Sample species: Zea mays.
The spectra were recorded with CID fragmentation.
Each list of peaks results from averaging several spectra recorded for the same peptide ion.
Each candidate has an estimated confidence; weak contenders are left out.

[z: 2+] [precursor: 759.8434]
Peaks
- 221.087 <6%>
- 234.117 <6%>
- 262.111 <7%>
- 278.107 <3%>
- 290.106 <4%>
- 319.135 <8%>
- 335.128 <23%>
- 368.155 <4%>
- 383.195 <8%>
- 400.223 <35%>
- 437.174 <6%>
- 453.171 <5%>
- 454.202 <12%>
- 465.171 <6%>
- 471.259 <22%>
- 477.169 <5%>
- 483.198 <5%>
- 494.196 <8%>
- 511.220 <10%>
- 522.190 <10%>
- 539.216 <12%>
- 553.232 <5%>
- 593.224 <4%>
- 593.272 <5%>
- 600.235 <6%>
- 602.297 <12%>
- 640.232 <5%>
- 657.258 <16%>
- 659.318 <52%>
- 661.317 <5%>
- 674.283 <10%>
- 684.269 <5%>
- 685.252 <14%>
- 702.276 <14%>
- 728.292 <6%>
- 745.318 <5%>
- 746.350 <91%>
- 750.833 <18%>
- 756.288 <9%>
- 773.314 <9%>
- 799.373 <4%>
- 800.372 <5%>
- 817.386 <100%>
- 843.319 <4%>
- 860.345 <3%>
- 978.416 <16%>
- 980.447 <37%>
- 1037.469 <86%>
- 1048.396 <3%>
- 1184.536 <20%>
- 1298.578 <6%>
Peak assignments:
817.386,y9
746.350,y8
1037.469,y11
659.318,y7
980.447,y10
400.223,y4
335.128,b3
471.259,y5
1184.536,y12
750.833,p-H2O 2+
685.252,b6-NH3
702.276,b6
539.216,b5
602.297,y6
522.190,b5-NH3
674.283,a6
511.220,a5
773.314,b7
756.288,b7-NH3
319.135,internal NFG
383.195,y4-NH3
262.111,internal NF
1298.578,y13
234.117,internal NF-CO
221.087,b2
465.171,b4-NH3
684.269,b6-H2O
745.318,a7
799.373,y9-H2O
368.155,internal FGY
843.319,b8-NH3
860.345,b8
1048.396,b10
278.107,internal YN
Leading candidate: GYNFGYASGMAPGAR [0.99]
Mods: none
Chemical formula: C67H95N19O20S
Calculated mass: 1517.6721 Da
Share of listed intensity explained: 85%